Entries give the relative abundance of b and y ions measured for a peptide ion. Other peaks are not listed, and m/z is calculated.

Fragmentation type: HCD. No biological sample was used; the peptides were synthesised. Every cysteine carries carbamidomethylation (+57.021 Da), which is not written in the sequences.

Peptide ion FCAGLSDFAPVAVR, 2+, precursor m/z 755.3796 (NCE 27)
175.12;5 (y1)
274.19;3 (y2)
308.11;40 (b2)
345.22;6 (y3)
379.14;15 (b3)
436.16;15 (b4)
444.29;1 (y4)
541.35;38 (y5)
549.25;12 (b5)
601.83;2 (y12 2+)
612.38;21 (y6)
636.28;3 (b6)
681.85;6 (y13 2+)
751.31;4 (b7)
759.45;26 (y7)
874.48;30 (y8)
898.38;2 (b8)
961.51;100 (y9)
969.41;3 (b9)
1074.59;16 (y10)
1131.62;47 (y11)
1165.53;1 (b11)
1202.65;59 (y12)
1236.57;1 (b12)

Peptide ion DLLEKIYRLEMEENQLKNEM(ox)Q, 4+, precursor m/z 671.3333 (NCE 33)
147.08;100 (y1)
229.12;31 (b2)
294.11;7 (y2)
342.20;12 (b3)
471.24;8 (b4)
637.36;5 (b10 2+)
665.29;12 (y5)
702.88;6 (b11 2+)
754.06;8 (b18 3+)
767.40;20 (b12 2+)
778.38;7 (y6)
797.07;8 (b19 3+)
831.92;17 (b13 2+)
888.95;15 (b14 2+)
952.97;15 (b15 2+)
1009.52;6 (b16 2+)

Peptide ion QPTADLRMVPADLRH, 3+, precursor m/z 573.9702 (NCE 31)
156.08;25 (y1)
213.13;2 (y3 2+)
354.69;53 (y6 2+)
425.26;60 (y3)
540.29;11 (y4)
547.80;4 (y9 2+)
604.34;71 (y10 2+)
611.33;16 (y5)
661.85;14 (y11 2+)
697.37;11 (y12 2+)
708.38;100 (y6)
747.90;31 (y13 2+)
796.42;5 (y14 2+)
807.45;2 (y7)
938.49;2 (y8)

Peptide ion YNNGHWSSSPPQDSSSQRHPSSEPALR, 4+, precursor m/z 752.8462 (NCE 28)
175.12;6 (y1)
278.11;4 (b2)
288.20;2 (y2)
428.73;15 (y8 2+)
456.29;7 (y4)
513.59;8 (y14 3+)
517.21;3 (b9 2+)
565.74;3 (b10 2+)
586.24;7 (b5)
594.62;2 (y16 3+)
626.97;9 (y17 3+)
659.32;100 (y18 3+)
682.86;7 (y12 2+)
688.33;10 (y19 3+)
726.37;8 (y13 2+)
746.36;14 (y21 3+)
769.89;20 (y14 2+)
772.32;6 (b6)
779.32;3 (b14 2+)
779.67;2 (b21 3+)
808.38;5 (y22 3+)
827.40;28 (y15 2+)
851.70;3 (b23 3+)
854.07;4 (y23 3+)
856.45;4 (y8)
891.43;16 (y16 2+)
911.09;3 (y25 3+)
939.96;62 (y17 2+)
946.38;4 (b8)
949.10;2 (y26 3+)
988.48;13 (y18 2+)
1033.41;28 (b9)
1075.51;3 (y20 2+)
1076.96;10 (b19 2+)
1119.03;2 (y21 2+)